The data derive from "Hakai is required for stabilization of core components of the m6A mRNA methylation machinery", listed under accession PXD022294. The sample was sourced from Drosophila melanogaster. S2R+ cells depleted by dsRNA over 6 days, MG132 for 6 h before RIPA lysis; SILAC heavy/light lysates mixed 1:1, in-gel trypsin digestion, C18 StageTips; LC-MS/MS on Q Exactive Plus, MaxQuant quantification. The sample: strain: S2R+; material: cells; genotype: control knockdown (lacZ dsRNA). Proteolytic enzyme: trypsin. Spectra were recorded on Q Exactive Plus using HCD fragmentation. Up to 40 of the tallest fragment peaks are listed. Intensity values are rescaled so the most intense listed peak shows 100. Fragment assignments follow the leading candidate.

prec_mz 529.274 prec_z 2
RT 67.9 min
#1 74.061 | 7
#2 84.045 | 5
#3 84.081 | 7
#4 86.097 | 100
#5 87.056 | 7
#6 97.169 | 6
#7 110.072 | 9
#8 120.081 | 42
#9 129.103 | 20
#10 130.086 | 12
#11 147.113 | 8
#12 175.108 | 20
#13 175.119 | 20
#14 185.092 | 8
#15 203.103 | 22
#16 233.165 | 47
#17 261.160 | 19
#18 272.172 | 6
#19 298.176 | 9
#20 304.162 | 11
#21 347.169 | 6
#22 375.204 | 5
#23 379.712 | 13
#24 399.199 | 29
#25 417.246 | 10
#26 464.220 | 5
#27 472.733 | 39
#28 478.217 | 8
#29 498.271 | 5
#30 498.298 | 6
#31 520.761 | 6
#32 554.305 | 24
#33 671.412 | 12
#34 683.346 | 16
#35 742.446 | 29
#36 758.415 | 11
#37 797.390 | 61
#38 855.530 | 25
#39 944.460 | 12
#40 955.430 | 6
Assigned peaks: 175.119 = y1 | 304.162 = y2 | 417.246 = y3 | 554.305 = y4 | 683.346 = y5 | 797.390 = y6 | 399.199 = y6^2 | 944.460 = y7 | 472.733 = y7^2 | 261.160 = b2 | 375.204 = b3 | 464.220 = y7-17^2 | 233.165 = a2 | 520.761 = precursor-17^2 | 84.045 = Imm-E-18 | 86.097 = Imm-L/I | 87.056 = Imm-N | 110.072 = Imm-H | 120.081 = Imm-F
Possible sequences: {"LFNEHIER": 0.99}
PTMs: none | Monoisotopic mass: 1056.5352 Da | Bond coverage: 7 of 7 | Species: Drosophila melanogaster